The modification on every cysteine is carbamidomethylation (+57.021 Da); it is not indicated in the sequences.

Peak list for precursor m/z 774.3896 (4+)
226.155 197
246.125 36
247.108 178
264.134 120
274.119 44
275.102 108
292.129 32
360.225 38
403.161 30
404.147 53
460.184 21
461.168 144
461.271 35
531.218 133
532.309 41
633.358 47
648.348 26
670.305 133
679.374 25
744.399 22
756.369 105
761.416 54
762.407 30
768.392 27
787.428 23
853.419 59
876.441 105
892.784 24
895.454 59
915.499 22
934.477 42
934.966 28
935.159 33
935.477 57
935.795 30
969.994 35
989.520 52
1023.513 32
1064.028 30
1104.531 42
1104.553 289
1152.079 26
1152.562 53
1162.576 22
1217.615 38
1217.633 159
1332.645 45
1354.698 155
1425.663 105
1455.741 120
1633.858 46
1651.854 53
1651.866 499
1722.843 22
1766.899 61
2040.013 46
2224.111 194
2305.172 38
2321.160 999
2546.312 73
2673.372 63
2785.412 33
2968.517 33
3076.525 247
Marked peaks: 360.225 (y4) | 461.271 (y5 +T) | 532.309 (y6 +A) | 633.358 (y7 +T) | 761.416 (y8 +Q) | 876.441 (y9 +D) | 989.520 (y10 +I) | 1104.553 (y11 +D) | 1217.633 (y12 +I) | 1354.698 (y13 +H) | 1455.741 (y14 +T) | 1651.866 (y16 +PV) | 1766.899 (y17 +D) | 934.477 (y18^2 +T) | 969.994 (y19^2 +A) | 2040.013 (y20 +T) | 1064.028 (y21^2 +S) | 2224.111 (y22 +P) | 2321.160 (y23 +P) | 2546.312 (y25 +PK) | 292.129 (b2 +QY) | 744.399 (y8-NH3) | 1633.858 (y16-H2O) | 1152.079 (y23-H2O^2) | 1152.562 (y23-NH3^2) | 2785.412 (y28-H2O) | 274.119 (b2-H2O) | 275.102 (b2-NH3) | 403.161 (b3-H2O) | 404.147 (b3-NH3) | 460.184 (b4-H2O) | 461.168 (b4-NH3) | 531.218 (b5-H2O) | 756.369 (b7-H2O) | 853.419 (b8-H2O) | 1425.663 (b14-H2O) | 1722.843 (b17-H2O) | 264.134 (a2) | 226.155 (int(PK))
Call: QYEGAPKPPSTATDPVTHIDIDQTATGGVK
Confidence: confident
Modified residues: none; Calculated mass: 3093.5255 Da; Backbone bonds with an ion: 21 of 29; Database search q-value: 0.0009; Source protein: LCCL domain-containing protein (BJF96_g4694, A0A2J8E8P6); Protein positions: 54-83; Species: Verticillium dahliae; Neutral mass: 3093.529 Da

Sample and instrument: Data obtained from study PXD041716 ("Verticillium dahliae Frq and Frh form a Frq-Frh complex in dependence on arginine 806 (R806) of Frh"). Organism: Verticillium dahliae JR2. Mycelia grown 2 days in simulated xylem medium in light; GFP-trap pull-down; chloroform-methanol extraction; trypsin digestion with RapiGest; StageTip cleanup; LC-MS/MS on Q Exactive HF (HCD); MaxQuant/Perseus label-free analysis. Protease used: trypsin. Instrument of acquisition: Q Exactive HF. Note that fragments of known charge are reported as if singly charged.